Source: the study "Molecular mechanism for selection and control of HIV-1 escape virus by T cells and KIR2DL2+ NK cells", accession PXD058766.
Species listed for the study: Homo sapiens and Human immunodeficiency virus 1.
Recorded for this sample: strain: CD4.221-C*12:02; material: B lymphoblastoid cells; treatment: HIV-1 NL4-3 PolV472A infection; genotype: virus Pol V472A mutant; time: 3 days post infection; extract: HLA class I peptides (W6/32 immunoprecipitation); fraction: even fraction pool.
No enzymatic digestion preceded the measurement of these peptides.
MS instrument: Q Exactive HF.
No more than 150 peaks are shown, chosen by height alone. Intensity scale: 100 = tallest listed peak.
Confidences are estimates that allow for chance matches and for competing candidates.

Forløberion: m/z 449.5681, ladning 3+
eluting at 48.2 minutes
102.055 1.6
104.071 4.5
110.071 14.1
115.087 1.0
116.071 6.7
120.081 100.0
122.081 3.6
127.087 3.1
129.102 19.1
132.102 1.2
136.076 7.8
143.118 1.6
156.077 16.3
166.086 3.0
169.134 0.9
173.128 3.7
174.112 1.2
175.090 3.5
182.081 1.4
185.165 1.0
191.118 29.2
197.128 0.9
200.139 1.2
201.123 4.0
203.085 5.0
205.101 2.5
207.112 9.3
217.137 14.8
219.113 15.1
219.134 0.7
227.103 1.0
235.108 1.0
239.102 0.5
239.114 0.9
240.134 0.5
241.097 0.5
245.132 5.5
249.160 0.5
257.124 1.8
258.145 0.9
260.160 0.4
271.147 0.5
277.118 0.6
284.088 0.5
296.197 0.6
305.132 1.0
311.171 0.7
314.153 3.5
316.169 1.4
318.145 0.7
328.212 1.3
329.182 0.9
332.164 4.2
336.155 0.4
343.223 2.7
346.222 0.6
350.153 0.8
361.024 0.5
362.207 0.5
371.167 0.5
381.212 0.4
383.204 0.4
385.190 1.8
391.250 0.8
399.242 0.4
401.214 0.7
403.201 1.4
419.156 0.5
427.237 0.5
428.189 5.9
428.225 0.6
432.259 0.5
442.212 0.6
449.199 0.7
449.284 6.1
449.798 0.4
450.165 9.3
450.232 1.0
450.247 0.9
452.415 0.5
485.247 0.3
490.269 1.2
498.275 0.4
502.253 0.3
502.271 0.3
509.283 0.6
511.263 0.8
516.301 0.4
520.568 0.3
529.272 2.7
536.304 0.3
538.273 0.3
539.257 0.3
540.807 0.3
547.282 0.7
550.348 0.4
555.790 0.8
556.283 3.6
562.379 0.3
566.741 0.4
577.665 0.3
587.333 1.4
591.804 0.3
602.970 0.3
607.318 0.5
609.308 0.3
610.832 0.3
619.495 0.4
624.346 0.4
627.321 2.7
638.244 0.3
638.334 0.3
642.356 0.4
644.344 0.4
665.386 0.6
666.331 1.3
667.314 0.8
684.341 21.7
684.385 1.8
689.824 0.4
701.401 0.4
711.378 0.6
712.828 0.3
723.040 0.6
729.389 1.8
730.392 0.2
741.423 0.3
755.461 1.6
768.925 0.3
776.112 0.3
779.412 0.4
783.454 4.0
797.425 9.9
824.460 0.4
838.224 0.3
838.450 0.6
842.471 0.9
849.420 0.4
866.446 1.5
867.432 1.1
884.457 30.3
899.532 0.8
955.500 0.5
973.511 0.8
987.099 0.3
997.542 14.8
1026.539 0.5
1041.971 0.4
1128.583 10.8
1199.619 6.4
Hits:
  FAMLSLGAKGNTH [0.99]
Mods: none | Chemical formula: C59H95N17O17S | Calculated monoisotopic mass: 1345.6813 Da | Precursor mass error: +0.9 ppm | Intensity explained: 71% | Cleavages seen: 12 of 12 | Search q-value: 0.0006 | Observed mass: 1345.682 Da | Order not shown by the fragments: none
Assigned peaks: [(110.071, "imm H"), (120.081, "imm F"), (156.077, "y1"), (173.128, "internal LS-28"), (175.090, "internal AM-28"), (191.118, "a2"), (200.139, "internal AK"), (201.123, "internal LS"), (203.085, "internal AM"), (217.137, "internal ML-28"), (219.113, "b2"), (239.114, "y2-18"), (240.134, "internal SLG-18"), (245.132, "internal ML"), (257.124, "y2"), (258.145, "internal SLG"), (314.153, "internal MLS-18"), (316.169, "internal AML"), (329.182, "internal SLGA"), (332.164, "internal MLS"), (350.153, "b3"), (371.167, "y3"), (401.214, "internal KGNT"), (403.201, "internal AMLS"), (428.189, "y4"), (490.269, "y10-18^2"), (538.273, "y5-18"), (539.257, "y5-17"), (555.790, "y11-18^2"), (556.283, "y5"), (591.804, "y12-17^2"), (609.308, "y6-18"), (627.321, "y6"), (666.331, "y7-18"), (667.314, "y7-17"), (684.341, "y7"), (779.412, "y8-18"), (797.425, "y8"), (866.446, "y9-18"), (867.432, "y9-17"), (884.457, "y9"), (997.542, "y10"), (1128.583, "y11"), (1199.619, "y12")]